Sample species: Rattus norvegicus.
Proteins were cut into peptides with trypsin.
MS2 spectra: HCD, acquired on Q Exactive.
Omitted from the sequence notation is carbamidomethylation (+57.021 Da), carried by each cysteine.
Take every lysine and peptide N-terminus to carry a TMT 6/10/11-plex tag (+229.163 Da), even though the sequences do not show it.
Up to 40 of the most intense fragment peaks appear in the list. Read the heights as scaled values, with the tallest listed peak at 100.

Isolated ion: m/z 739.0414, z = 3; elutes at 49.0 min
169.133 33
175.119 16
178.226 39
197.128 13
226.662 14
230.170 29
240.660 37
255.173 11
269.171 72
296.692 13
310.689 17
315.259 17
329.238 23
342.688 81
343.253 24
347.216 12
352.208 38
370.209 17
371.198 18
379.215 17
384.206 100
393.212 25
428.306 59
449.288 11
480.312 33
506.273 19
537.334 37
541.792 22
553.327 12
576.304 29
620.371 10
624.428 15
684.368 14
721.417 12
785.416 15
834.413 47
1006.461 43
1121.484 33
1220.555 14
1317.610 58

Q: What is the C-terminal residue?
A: Arginine (R).

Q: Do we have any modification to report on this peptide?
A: Yes. Present: oxidation on M4.

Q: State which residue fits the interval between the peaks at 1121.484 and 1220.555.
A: The distance between the peaks is 99.071, which fits the residue mass of valine (V), 99.068.

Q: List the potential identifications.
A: IHGM[+15.9949]TIPVDGDYFTFTR [firm, 99%]

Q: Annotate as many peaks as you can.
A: internal-PV-CO (169.13) | y1 (175.12) | internal-PV (197.13) | cleaved tag (230.17) | b2++ (240.66) | b3++ (269.17) | a1 (315.26) | b4++ (342.69) | b1 (343.25) | b5-H2O++ (384.21) | b5++ (393.21) | b2 (480.31) | y4-H2O (506.27) | b3 (537.33) | b4-CH4SO (620.37) | b4 (684.37) | b5-CH4SO (721.42) | b5 (785.42) | y6 (834.41) | y8 (1006.46) | y9 (1121.48) | y10 (1220.56) | y11 (1317.61)

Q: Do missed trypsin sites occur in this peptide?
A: The peptide contains none.